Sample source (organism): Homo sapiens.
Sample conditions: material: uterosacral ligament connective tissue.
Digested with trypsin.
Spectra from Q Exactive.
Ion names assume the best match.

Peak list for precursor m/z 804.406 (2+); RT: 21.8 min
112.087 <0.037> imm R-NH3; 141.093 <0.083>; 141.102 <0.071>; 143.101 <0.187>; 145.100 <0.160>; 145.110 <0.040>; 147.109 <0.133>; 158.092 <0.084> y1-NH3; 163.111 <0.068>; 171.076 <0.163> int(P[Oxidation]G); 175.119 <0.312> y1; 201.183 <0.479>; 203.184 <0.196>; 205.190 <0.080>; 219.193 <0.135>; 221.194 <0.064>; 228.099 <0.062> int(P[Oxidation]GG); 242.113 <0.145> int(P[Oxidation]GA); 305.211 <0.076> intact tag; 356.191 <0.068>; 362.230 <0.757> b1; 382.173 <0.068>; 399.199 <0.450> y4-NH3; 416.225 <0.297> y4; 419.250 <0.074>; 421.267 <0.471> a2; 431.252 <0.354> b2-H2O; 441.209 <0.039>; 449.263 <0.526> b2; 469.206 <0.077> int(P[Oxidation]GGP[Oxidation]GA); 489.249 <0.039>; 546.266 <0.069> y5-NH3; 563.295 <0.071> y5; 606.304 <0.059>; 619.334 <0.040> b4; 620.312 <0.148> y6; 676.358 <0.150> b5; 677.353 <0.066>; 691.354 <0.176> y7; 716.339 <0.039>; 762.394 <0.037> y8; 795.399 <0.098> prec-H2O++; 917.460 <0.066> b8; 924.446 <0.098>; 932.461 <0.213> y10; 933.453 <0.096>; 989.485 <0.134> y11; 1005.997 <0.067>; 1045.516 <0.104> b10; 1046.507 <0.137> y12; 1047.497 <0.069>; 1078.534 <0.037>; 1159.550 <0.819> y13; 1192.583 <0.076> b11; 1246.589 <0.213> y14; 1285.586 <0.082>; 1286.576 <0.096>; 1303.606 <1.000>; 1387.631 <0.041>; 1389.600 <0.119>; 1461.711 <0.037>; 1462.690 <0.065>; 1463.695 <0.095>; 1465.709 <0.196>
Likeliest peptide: [iTRAQ8plex]-GSP[Oxidation]GGP[Oxidation]GAAGFP[Oxidation]GAR (0.75)
Neutral mass: 1606.797 Da